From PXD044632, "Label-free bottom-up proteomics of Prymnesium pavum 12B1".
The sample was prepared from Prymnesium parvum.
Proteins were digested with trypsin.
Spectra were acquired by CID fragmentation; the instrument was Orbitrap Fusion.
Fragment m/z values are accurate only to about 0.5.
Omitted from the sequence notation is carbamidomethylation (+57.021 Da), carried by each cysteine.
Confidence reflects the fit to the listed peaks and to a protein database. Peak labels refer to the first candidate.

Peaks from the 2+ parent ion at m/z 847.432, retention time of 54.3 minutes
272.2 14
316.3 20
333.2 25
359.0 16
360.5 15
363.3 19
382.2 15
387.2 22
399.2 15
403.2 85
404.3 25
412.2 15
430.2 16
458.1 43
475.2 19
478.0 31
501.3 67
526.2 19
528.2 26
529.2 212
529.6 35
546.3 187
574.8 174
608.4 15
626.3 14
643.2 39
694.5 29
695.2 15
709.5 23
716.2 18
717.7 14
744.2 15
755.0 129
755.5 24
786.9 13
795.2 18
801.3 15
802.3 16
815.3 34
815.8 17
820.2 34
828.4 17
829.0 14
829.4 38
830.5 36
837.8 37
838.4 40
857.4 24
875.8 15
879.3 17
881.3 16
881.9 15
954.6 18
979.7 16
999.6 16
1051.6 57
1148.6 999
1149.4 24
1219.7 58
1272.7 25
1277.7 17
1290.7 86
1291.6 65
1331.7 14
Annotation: y(8) at 857.4, y(9)(2+) +P at 478.0, y(10) +P at 1051.6, y(11) +P at 1148.6, y(11)(2+) at 574.8, y(12) +A at 1219.7, y(13) +A at 1290.7, y(15)(2+) +FA at 755.0, b(3) +NAF at 333.2, b(6) +AAA at 546.3, y(13)-H2O at 1272.7, b(4)-NH3 at 387.2, b(6)-H2O at 528.2, b(6)-NH3 at 529.2, precursor-H2O(2+) at 838.4, y(11) M+1 at 1149.4, y(13) M+1 at 1291.6
Best match: NAFAAAPPPPPQTASTR (prob. 99%)
Elemental formula: C75H116N22O23 | Calculated mass: 1692.8584 Da | Bonds covered: 8 of 16 | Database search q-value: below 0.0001 | Protein match: Vesicle transport protein (AB1Y20_009637, A0AB34K6G8) | Protein positions: 9-25 | Taxon: Prymnesium parvum